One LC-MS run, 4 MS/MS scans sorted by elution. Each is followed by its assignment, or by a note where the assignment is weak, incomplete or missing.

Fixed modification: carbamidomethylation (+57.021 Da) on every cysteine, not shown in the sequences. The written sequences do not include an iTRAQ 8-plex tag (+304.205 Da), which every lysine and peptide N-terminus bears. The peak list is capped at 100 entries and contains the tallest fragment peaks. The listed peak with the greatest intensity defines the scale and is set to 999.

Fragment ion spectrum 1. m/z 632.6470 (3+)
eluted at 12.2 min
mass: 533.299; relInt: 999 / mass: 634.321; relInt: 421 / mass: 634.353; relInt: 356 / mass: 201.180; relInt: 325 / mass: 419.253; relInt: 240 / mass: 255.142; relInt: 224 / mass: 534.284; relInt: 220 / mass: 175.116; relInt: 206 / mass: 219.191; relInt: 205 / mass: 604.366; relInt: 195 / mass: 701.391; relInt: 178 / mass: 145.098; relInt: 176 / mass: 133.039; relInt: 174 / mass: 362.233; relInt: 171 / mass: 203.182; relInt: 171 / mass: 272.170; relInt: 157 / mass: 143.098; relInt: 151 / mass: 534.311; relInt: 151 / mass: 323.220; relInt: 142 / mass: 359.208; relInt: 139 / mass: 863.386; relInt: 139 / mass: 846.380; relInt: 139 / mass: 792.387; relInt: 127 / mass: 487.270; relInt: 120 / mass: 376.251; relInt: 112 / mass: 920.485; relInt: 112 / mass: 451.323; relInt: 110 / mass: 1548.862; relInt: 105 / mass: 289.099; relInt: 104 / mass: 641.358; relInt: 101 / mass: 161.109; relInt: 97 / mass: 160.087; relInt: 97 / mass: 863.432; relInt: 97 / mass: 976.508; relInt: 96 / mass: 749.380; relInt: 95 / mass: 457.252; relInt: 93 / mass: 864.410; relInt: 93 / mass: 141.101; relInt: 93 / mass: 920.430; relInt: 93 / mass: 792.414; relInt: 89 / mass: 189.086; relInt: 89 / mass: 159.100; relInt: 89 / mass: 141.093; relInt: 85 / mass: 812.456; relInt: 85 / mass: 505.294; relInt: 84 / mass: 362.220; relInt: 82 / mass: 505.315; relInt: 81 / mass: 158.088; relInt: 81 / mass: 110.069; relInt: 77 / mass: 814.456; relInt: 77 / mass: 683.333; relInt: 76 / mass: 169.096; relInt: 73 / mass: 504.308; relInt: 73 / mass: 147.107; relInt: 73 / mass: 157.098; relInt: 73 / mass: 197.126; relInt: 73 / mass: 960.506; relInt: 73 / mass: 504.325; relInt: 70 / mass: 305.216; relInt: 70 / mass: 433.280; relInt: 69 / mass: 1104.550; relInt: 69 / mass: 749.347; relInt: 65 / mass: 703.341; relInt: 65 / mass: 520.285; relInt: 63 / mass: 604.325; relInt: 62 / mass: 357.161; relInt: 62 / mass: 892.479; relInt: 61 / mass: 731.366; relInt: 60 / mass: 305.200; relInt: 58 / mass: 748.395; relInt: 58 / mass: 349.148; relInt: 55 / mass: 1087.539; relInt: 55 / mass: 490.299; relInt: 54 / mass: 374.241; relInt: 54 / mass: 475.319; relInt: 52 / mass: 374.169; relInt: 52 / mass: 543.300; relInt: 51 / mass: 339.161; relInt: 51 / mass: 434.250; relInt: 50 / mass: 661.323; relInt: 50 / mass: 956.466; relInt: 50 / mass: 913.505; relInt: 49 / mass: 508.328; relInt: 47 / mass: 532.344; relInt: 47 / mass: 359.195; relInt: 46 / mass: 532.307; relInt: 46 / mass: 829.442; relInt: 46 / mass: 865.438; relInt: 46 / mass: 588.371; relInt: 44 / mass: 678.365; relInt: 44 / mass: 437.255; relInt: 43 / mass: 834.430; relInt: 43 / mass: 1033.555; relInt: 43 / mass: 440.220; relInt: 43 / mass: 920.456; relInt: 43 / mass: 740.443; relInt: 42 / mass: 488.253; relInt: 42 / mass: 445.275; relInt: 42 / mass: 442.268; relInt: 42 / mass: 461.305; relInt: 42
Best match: GGNVCQINN[Deamidated]FQSPR
Chance of being right: 0.95
Formula: C72[13C]7H126N25[15N]O26S; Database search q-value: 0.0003; Protein match: Subtilisin-like protease (Ahy_A04g017838, A0A445DC98); Taxon: Arachis hypogaea
Labelled peaks: y1 (175.116); y2-NH3 (255.142); y2 (272.170); y3 (359.208); b1 (362.233); b2 (419.253); y4 (487.270); a3 (505.294); b3 (533.299); y5 (634.321); y6 (749.347); b5 (792.387); y7-NH3 (846.380); y7 (863.386); b6 (920.456); b7 (1033.555); y9 (1104.550)

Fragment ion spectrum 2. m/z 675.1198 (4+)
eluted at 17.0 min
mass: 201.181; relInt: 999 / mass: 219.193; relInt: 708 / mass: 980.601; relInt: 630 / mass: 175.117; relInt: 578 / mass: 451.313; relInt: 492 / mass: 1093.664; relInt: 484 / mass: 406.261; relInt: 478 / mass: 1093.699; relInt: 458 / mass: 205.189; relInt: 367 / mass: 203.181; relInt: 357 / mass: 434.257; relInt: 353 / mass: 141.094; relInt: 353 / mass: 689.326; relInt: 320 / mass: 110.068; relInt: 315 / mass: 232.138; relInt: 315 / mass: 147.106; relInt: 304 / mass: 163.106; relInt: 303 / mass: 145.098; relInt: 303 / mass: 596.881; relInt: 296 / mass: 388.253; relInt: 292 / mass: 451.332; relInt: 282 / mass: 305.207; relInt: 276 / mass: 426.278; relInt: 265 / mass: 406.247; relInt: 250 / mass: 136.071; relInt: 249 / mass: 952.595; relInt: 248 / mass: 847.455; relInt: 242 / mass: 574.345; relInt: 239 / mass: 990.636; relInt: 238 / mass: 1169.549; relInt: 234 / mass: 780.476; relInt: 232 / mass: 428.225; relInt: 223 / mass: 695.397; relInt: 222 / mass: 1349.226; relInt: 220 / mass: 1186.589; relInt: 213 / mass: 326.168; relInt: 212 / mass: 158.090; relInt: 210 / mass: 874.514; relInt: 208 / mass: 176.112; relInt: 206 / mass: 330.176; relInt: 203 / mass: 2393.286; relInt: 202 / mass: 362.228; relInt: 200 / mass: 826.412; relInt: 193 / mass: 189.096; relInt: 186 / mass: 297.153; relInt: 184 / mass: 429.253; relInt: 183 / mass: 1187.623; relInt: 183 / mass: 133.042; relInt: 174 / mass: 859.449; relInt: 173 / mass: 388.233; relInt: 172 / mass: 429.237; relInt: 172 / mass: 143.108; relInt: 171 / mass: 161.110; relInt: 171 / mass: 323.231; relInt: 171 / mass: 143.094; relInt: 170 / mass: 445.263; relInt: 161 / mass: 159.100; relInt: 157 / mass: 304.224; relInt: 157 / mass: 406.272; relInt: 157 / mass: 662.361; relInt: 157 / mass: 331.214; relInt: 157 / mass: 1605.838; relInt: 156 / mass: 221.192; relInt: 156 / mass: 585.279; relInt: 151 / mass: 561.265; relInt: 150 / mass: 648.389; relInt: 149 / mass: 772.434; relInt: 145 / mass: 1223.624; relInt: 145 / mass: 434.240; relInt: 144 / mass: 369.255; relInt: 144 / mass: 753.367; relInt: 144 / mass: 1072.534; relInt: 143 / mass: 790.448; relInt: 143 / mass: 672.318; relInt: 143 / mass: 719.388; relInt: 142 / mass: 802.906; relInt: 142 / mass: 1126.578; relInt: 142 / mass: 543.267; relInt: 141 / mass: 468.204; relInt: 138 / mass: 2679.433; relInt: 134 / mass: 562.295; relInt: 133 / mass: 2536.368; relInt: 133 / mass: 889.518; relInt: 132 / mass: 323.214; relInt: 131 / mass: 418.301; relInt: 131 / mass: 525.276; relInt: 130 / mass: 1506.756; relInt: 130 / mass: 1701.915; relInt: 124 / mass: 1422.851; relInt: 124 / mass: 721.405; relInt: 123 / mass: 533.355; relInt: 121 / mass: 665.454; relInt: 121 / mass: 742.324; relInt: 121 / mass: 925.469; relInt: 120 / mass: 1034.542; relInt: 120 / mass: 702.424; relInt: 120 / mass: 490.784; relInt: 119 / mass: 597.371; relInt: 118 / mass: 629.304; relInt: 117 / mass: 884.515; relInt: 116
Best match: KNEIVFTAPTGEEIN[Deamidated]NRR
Chance of being right: 0.50
Competing matches: KNEIVFTAPTGEEINN[Deamidated]RR (0.15); other (0.35)
Too few site-determining ions to place the modification firmly.
Labelled peaks (first sequence): y1-NH3 (158.090); y1 (175.117); y2 (331.214); b1 2+ (369.255); b2 2+ (426.278); y3 (445.263); y4-NH3 (543.267); y10-NH3 2+ (585.279); b5 2+ (596.881); y11 2+ (629.304); y13 2+ (753.367); y14 2+ (802.906); y15 2+ (859.449); a3 (952.595); b3 (980.601); b4 (1093.699); y10-NH3 (1169.549); y10 (1186.589); b7-H2O (1422.851)

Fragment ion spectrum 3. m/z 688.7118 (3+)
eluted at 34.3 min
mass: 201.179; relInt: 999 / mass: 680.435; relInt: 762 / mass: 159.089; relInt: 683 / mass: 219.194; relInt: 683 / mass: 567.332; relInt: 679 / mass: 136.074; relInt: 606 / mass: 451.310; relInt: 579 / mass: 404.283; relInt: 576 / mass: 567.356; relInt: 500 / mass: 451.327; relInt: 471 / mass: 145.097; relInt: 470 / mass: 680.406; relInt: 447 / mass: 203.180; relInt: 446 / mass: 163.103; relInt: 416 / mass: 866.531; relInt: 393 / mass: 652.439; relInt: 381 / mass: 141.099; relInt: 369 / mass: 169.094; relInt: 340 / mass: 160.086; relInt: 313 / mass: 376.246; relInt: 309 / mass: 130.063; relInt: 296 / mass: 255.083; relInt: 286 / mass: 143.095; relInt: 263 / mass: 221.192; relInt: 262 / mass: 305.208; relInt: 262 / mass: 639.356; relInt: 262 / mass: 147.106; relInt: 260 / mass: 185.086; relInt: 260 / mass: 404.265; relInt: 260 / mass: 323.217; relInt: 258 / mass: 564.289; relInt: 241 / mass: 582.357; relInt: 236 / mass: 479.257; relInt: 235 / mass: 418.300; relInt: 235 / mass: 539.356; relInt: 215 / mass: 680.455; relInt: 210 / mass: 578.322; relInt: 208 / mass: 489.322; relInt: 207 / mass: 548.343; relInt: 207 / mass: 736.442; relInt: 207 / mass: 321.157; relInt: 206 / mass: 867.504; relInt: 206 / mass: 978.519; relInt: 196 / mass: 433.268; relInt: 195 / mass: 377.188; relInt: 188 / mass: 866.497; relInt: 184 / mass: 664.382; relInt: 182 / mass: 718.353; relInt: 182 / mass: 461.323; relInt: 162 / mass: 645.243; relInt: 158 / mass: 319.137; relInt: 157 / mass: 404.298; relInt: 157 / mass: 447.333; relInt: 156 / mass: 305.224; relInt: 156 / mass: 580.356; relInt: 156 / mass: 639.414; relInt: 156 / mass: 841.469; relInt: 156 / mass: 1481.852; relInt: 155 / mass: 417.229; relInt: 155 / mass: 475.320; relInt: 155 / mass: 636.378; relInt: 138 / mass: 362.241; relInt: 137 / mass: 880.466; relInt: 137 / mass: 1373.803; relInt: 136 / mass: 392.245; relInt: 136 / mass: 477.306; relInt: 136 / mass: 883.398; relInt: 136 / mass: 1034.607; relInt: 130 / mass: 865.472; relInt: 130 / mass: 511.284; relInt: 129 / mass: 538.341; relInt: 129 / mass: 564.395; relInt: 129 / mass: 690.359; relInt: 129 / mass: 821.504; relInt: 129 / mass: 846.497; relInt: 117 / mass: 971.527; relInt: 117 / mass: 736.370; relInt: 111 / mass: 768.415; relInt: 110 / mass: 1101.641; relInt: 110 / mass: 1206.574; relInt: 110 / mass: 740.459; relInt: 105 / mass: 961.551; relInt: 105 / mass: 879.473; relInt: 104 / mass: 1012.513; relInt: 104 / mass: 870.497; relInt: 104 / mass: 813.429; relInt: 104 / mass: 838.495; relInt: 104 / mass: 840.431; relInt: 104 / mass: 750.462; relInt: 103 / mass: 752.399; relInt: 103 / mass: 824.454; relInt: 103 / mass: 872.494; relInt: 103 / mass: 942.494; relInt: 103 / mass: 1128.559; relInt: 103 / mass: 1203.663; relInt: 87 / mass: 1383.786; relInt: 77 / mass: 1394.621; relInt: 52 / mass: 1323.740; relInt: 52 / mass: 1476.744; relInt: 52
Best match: VYLWPASTTTGMK selected as M+1
Chance of being right: 0.99
Formula: C81[13C]14H151N21[15N]2O25S; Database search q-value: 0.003
Labelled peaks: immonium Y (136.074); immonium W (159.089); b1 (404.283); y1 (451.310); a2 (539.356); b2 (567.356); y2 (582.357); a3 (652.439); b3 (680.435); y5-NH3 (824.454); y5 (841.469); b4 (866.497); b4 M+1 (867.504); y7-NH3 (1012.513); b6 (1034.607); b9 (1323.740)

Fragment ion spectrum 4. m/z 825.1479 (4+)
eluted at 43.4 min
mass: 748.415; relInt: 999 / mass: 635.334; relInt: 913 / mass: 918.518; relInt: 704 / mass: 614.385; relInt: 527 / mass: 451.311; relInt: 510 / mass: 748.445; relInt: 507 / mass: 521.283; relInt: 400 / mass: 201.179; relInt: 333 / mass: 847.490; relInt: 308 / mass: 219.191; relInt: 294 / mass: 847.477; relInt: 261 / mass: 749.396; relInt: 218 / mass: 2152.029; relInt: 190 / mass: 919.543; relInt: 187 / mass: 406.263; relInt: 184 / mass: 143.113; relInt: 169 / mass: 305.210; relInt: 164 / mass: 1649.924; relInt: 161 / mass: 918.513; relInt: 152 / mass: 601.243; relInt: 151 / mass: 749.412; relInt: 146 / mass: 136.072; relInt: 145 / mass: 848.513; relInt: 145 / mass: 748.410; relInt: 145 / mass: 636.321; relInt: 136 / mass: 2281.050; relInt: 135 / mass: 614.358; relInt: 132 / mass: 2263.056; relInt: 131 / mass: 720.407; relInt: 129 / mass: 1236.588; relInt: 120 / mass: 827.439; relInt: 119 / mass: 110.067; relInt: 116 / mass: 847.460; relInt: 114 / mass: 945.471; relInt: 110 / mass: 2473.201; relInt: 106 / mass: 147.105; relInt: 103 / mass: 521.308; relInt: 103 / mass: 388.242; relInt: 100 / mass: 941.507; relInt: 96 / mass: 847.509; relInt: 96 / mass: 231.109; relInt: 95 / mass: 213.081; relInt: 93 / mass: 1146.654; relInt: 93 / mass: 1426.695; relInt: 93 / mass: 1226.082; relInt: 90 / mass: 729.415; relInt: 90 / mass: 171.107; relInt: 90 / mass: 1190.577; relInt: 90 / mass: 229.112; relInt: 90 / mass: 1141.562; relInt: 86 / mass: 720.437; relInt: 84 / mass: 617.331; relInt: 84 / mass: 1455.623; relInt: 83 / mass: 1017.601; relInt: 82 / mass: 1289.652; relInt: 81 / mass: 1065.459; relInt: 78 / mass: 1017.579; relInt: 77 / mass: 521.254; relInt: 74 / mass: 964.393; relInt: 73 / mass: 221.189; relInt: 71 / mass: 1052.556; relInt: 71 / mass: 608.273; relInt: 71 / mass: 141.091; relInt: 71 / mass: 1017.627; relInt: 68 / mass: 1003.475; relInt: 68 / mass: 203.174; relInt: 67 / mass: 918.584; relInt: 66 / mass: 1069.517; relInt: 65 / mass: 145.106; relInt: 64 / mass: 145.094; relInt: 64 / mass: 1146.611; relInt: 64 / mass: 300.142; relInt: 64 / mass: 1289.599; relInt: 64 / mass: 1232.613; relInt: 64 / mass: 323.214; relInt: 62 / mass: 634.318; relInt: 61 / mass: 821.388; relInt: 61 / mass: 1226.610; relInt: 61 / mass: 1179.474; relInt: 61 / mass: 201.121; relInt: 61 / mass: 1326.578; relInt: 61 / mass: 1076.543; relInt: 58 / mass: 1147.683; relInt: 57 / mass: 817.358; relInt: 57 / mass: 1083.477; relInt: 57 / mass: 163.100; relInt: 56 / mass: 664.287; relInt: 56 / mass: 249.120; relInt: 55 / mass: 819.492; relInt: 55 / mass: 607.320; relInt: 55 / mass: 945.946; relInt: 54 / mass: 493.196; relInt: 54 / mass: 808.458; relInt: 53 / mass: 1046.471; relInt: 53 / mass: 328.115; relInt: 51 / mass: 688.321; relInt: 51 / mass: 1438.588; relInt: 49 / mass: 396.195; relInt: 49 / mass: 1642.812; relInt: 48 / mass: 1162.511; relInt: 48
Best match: TN[Deamidated]NIVAVEFDTFTNHGYQDPDYK
Chance of being right: 0.90
Competing matches: TNN[Deamidated]IVAVEFDTFTNHGYQDPDYK (0.10)
Too few site-determining ions to place the modification firmly.
Formula: C134[13C]14H217N35[15N]2O48; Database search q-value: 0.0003; Protein match: Legume lectin domain-containing protein (Ahy_B09g098661, A0A444XRU7); Taxon: Arachis hypogaea
Labelled peaks (first sequence): int. DPD (328.115); b1 (406.263); y1 (451.311); int. EFDT (493.196); b2 (521.283); y2 (614.385); b3-H2O (617.331); b3 (635.334); y8-H2O 2+ (636.321); y3 (729.415); b4 (748.415); b4 M+1 (749.412); y4-H2O (808.458); a5 (819.492); y11 2+ (821.388); b5 (847.477); b6 (918.518); y13 2+ (945.471); b7 (1017.579); b8 (1146.611); y17 2+ (1190.577); y18 2+ (1226.082); y7 (1232.613); b19 2+ (1236.588); y8 (1289.652); y9 (1426.695); y15 (2152.029); y16-H2O (2263.056); y16 (2281.050)

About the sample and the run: The sample was obtained from Arachis hypogaea. Experimental condition: run type: fraction series; material: shell; extract: high-pH reversed-phase peptide fraction; itraq channels: mixed treatment conditions. Proteins were proteolysed with trypsin. Measured on TripleTOF 5600.